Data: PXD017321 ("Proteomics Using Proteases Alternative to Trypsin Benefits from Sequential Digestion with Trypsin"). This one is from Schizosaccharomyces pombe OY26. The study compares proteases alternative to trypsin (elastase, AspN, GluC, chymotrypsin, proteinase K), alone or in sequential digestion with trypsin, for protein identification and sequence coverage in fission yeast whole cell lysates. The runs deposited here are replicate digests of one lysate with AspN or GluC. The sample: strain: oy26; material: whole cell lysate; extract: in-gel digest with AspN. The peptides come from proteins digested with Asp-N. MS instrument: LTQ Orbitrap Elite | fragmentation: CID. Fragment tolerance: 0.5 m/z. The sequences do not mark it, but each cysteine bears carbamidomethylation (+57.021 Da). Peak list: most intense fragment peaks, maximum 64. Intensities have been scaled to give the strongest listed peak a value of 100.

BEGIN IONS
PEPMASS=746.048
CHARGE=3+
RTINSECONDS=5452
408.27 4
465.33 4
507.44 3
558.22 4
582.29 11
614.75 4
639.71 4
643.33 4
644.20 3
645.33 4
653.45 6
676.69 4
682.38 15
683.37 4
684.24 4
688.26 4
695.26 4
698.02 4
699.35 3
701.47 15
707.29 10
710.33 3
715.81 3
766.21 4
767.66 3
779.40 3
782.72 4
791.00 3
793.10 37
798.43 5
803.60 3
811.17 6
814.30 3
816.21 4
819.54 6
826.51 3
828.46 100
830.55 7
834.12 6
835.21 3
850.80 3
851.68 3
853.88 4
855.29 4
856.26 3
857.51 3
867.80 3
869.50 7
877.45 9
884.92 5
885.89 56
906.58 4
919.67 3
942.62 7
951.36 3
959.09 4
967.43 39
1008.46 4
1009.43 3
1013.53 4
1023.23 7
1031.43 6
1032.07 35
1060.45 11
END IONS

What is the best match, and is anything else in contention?
DCAKGIALLATNGGKIADYEGV
Assignment confidence: firm, 99%
Other contenders: none

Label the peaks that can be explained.
885.89 [b18^2]; 967.43 [b19^2]; 701.47 [b21-H2O^3 or b21-NH3^3]; 1060.45 [b21^2]; 582.29 [y5]; 707.29 [b21^3]; 877.45 [y8-NH3]; 942.62 [b9]; 653.45 [y6]

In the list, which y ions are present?
y5 and y6.

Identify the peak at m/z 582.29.
The identity of the m/z 582.29 peak is y5: the last 5 residues (DYEGV), charge 1+.